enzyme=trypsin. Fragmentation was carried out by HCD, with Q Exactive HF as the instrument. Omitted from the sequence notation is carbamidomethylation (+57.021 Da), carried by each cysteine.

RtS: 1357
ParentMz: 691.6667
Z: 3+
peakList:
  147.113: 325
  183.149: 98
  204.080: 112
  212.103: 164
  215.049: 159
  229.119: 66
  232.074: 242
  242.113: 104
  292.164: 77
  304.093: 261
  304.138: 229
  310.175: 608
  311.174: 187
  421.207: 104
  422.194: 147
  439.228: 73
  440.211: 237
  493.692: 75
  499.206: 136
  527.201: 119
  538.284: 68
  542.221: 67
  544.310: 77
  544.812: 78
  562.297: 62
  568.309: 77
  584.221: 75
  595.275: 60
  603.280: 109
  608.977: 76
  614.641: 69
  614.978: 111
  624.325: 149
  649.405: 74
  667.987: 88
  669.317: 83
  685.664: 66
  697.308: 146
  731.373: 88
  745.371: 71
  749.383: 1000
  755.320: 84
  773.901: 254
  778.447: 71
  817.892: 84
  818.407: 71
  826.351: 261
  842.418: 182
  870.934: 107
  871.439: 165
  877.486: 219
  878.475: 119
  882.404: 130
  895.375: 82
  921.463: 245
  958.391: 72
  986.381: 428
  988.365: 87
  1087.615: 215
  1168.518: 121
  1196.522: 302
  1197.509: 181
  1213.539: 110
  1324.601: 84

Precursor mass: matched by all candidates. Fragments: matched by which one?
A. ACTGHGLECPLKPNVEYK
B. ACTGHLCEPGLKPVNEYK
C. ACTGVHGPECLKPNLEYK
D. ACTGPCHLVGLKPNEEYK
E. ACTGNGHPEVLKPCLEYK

Option A. Ion matches (b and y): 24 for A, 15 for B, 8 for C, 8 for D and 8 for E.

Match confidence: 99%
Matched peaks: 147.11 y1 | 310.18 y2 | 538.28 y4 | 749.38 y6 | 877.49 y7 | 1087.62 y9 | 544.31 y9 2+ | 624.33 y10 2+ | 773.90 y13 2+ | 842.42 y14 2+ | 870.93 y15 2+ | 921.46 y16 2+ | 614.64 y16 3+ | 667.99 y17 3+ | 232.07 b2 | 527.20 b5 | 584.22 b6 | 697.31 b7 | 826.35 b8 | 986.38 b9 | 493.69 b9 2+ | 542.22 b10 2+ | 1196.52 b11 | 1324.60 b12 | 817.89 b15 2+ | 882.40 b16 2+ | 292.16 y2-H2O | 421.21 y3-H2O | 422.19 y3-NH3 | 731.37 y6-H2O | 204.08 a2 | 499.21 a5 | 669.32 a7 | 958.39 a9 | 1168.52 a11 | 685.66 parent-H2O 3+ | 212.10 internal PN | 229.12 internal VE | 311.17 internal PNV | 440.21 internal PNVE | 603.28 internal PNVEY | 649.41 internal PLKPNV | 544.81 y9 2+ isotope | 614.98 y16 3+ isotope | 871.44 y15 2+ isotope